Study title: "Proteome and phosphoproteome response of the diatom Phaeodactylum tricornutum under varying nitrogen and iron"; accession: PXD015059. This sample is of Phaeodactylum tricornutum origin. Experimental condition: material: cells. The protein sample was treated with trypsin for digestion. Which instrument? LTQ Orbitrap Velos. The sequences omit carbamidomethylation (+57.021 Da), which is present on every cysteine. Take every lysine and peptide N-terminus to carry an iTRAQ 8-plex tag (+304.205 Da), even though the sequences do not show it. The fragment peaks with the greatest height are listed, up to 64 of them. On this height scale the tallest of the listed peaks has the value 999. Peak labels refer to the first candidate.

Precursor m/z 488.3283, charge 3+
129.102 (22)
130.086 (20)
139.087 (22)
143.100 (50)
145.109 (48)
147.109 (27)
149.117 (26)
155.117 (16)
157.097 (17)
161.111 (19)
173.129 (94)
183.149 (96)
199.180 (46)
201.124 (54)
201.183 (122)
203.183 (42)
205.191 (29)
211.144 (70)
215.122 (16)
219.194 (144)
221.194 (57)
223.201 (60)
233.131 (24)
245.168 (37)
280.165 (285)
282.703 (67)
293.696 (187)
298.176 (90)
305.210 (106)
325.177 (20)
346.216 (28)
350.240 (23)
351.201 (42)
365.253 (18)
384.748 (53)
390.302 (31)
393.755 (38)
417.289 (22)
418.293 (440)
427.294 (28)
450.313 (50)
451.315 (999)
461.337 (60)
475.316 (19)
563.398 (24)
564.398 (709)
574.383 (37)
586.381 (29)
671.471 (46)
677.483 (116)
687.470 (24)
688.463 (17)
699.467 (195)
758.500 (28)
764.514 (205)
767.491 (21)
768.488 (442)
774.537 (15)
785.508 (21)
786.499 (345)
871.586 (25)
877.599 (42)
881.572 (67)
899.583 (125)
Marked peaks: LS-CO internal = 173.129; PL-CO internal = 183.149; LS internal = 201.124; PL internal = 211.144; PLS-H2O internal = 280.165; y2²⁺ = 282.703; PLS internal = 298.176; intact tag = 305.210; a1 = 390.302; b1 = 418.293; y1 = 451.315; a2 = 461.337; y2 = 564.398; b3 = 586.381; a4 = 671.471; y3 = 677.483; b4 = 699.467; a5 = 758.500; y4 = 764.514; b5-H2O = 768.488; b5 = 786.499; a6 = 871.586; y5 = 877.599; b6-H2O = 881.572; b6 = 899.583
Peptide call: LAPLSLLK (firm)
Backbone bonds with an ion: 6 of 7
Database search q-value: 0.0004
From protein: COP9 signalosome complex subunit 8 (PTTT1_LOCUS30786, A0A8J9S803)
Species: Phaeodactylum tricornutum
Precursor neutral mass: 1461.963 Da
Order taken from the database: A2-P3